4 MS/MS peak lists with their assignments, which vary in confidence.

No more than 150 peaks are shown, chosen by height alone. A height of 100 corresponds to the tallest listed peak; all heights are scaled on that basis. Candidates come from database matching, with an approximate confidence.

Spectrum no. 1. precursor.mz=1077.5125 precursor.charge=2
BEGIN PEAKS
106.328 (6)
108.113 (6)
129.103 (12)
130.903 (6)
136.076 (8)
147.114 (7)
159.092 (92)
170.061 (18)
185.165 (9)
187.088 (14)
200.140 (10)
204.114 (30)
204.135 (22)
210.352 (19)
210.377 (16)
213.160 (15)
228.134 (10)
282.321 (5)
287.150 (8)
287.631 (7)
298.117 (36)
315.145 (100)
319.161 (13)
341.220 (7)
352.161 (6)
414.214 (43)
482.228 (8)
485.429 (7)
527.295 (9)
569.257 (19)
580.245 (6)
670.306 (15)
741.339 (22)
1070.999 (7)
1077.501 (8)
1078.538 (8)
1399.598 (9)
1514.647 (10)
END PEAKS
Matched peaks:
147.11 y1
204.14 y2
319.16 y3
482.23 y4
569.26 y5
670.31 y6
741.34 y7
1514.65 y14
315.15 b2
414.21 b3
527.30 b4
129.10 y1-H2O
298.12 b2-NH3
287.15 a2
185.17 internal-VL-CO
200.14 internal-QV-CO
213.16 internal-VL
228.13 internal-QV
341.22 internal-QVL
136.08 Imm-Y
159.09 Imm-W
Assignment: WQVLIDGNC[+57.0215]DLVATSYDGK
Confidence: very high
Formula: C94H144N24O32S | Precursor mass error: +0.2 ppm | Share of listed intensity explained: 73% | Species: Cupriavidus necator | Observed mass: 2153.010 Da | Order not fixed by the main ion series: W1-Q2, D6-V12

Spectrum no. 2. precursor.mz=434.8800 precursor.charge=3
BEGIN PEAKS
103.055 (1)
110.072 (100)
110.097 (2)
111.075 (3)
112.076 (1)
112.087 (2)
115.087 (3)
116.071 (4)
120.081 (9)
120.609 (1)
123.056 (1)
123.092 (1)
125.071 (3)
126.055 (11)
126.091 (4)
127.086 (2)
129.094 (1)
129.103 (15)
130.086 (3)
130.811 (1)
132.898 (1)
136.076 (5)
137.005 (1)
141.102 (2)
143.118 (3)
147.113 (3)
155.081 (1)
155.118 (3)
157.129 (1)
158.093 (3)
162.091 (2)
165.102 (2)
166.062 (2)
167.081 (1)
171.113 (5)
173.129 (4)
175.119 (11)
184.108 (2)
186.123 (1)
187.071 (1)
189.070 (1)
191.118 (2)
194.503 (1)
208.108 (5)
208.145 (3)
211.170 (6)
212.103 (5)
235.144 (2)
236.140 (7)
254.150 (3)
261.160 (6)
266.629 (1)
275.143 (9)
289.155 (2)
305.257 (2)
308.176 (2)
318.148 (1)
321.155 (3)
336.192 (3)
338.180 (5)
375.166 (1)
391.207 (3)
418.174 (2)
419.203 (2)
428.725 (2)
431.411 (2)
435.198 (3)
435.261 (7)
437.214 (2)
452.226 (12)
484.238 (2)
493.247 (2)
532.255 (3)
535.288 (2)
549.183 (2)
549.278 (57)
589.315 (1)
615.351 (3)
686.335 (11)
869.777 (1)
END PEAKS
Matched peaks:
175.12 y1
338.18 y2
452.23 y3
549.28 y4
275.14 y4(2+)
686.34 y5
428.73 y7(2+)
493.25 y8(2+)
318.15 b2
158.09 y1-NH3
321.16 y2-NH3
532.26 y4-NH3
266.63 y4-NH3(2+)
484.24 y8-H2O(2+)
254.15 b2-CH4SO
143.12 internal-GI-CO
171.11 internal-GI
184.11 internal-PN-CO
187.07 internal-EG
212.10 internal-PN
375.17 internal-PNY
437.21 internal-EGIH
110.07 Imm-H
112.09 Imm-R-NH3
136.08 Imm-Y
111.08 Imm-H isotope
Assignment: [+42.0106]-M[+15.9949]KEGIHPNYR
Confidence: high
Other candidates: M[+15.9949]K[+42.0106]EGIHPNYR, very low
Formula: C56H87N17O17S | Precursor mass error: -0.4 ppm | Share of listed intensity explained: 61% | Species: Cupriavidus necator | Observed mass: 1301.618 Da | Order not fixed by the main ion series: M1-K2, G4-I5

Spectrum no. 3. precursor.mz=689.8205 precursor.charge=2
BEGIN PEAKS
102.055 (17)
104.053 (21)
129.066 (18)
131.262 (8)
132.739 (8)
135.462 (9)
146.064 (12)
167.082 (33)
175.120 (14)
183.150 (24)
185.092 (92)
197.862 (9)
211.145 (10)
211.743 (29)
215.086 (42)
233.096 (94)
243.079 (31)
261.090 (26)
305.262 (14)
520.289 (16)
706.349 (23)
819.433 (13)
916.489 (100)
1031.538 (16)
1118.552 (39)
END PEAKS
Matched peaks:
175.12 y1
520.29 y4
706.35 y6
819.43 y7
916.49 y8
1031.54 y9
1118.55 y10
261.09 b2
243.08 b2-H2O
102.06 a1
233.10 a2
183.15 internal-PI-CO
211.15 internal-PI
104.05 Imm-M
Assignment: [+42.0106]-SMSDPIADMLTR
Confidence: very high
Formula: C56H95N15O21S2 | Precursor mass error: -0.3 ppm | Share of listed intensity explained: 62% | Species: Cupriavidus necator | Observed mass: 1377.626 Da | Order not fixed by the main ion series: S1-M2, A7-D8, M9-T11

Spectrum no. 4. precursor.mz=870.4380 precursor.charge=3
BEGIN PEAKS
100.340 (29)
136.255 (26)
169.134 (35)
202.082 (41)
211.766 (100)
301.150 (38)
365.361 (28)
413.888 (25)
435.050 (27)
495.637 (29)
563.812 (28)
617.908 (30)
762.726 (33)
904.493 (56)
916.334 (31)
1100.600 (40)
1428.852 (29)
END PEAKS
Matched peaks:
904.49 y8
1100.60 y10
202.08 b2
301.15 b3
Assignment: SNVYQFEANSLAGQPVPLSQFQGK
Confidence: low
Observed mass: 2608.292 Da

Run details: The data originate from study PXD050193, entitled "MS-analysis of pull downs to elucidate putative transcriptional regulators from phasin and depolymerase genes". Sample species: Cupriavidus necator H16. Proteins were subjected to digestion with trypsin. Instrument used: Q Exactive HF. Fragment m/z values are singly charged equivalents where a charge could be assigned, and as recorded otherwise.